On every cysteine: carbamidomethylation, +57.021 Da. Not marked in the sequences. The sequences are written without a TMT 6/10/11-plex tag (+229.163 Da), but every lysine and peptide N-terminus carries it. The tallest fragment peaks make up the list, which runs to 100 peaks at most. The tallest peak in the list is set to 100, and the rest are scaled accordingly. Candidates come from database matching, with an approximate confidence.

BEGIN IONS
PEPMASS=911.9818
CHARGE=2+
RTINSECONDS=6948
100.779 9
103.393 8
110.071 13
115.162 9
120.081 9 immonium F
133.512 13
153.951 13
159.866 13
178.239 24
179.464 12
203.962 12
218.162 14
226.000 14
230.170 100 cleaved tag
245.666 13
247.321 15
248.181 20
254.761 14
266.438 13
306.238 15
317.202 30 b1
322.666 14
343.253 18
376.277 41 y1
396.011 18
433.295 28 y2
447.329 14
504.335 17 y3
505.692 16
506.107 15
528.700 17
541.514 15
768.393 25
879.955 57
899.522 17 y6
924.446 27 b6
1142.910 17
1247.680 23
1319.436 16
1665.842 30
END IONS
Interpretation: SVCGYQTFFAGK
Confidence: 99%
Lower-ranked matches: nothing close
Formula: C78[13C]8H129N17[15N]2O22S
Theoretical neutral mass: 1821.9489 Da
Precursor mass error: +0.1 ppm
Protein: N-acetylglucosamine-6-sulfatase (GNS, A0ABI7XYQ8)
Neutral mass: 1821.949 Da

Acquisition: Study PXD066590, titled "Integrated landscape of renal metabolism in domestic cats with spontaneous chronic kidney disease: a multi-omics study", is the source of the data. The origin of the sample is Felis catus. Experimental condition: material: kidney medulla. For digestion, trypsin was used. Instrument: Orbitrap Fusion Lumos.